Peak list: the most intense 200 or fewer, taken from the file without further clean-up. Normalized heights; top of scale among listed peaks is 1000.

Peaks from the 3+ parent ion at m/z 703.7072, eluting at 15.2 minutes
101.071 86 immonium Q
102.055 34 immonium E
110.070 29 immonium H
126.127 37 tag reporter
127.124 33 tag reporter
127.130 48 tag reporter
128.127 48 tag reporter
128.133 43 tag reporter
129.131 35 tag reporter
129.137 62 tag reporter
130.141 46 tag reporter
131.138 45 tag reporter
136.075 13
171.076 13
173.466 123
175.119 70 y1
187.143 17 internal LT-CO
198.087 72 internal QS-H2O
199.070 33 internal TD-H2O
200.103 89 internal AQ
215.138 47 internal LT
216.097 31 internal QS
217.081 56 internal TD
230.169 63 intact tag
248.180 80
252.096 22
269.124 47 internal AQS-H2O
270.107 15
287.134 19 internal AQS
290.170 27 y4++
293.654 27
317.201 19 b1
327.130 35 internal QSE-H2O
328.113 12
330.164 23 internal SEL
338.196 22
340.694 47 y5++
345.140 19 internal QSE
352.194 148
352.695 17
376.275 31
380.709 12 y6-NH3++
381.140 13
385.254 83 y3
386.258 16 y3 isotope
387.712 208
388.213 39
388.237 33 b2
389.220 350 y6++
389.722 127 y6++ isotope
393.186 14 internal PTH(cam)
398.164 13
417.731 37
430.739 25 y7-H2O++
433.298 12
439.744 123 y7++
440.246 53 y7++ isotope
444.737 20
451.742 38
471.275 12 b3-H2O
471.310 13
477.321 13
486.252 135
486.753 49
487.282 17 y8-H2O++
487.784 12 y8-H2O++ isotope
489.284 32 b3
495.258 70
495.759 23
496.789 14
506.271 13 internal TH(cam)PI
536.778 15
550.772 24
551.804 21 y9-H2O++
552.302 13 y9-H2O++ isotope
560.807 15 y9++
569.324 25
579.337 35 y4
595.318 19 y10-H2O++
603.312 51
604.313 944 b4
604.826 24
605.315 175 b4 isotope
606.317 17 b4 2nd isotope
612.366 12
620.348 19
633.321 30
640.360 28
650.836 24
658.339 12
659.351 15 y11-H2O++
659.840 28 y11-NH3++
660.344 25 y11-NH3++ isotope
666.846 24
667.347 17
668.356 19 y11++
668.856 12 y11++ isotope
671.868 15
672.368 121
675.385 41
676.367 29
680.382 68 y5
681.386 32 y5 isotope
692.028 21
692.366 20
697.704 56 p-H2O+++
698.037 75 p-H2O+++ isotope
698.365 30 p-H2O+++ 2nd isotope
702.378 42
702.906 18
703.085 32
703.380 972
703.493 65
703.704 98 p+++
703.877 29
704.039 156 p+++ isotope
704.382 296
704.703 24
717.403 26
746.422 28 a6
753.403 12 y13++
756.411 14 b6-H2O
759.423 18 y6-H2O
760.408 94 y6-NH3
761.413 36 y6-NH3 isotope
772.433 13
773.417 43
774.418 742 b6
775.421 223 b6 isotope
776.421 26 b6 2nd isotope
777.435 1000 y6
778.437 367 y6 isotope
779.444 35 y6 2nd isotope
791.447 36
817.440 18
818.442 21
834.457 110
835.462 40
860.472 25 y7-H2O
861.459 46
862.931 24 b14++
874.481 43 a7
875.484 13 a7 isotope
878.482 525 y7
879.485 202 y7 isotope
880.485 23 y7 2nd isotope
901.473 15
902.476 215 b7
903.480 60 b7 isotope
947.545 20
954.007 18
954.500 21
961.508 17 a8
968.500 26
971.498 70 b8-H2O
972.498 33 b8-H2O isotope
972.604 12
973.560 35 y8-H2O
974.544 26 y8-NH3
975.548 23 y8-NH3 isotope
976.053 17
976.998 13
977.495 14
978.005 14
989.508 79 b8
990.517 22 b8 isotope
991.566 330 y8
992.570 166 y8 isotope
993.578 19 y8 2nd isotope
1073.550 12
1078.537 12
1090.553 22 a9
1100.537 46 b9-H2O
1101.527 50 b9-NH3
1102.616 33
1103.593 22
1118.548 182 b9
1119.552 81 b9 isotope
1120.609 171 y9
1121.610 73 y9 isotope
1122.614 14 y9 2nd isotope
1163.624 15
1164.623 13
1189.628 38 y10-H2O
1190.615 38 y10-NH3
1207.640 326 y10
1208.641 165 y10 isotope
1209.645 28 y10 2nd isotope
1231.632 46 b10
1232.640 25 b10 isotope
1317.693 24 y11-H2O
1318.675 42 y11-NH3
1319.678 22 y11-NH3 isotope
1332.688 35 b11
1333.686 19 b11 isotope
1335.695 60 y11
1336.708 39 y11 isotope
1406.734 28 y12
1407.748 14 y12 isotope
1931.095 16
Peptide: (tmt)-SATDVAQSELTPTH(cam)PIR
Probability: 0.90
Theoretical neutral mass: 2108.1065 Da | Precursor error: -3.2 ppm | Explained intensity: 72% | Organism: Chaetomium thermophilum | Neutral mass: 2108.100 Da

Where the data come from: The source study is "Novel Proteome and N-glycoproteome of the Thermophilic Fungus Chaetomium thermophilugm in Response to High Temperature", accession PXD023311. Material from Thermochaetoides thermophila was analysed. Experimental condition: strain: CGMCC 3.17990; material: mycelium; medium: CCM medium; time: 3 days growth; temperature: 30, 50 and 55 °C mixed in one TMT set; fraction: 12. Cleaved with trypsin. Instrument: Q Exactive Plus (fragmentation by HCD).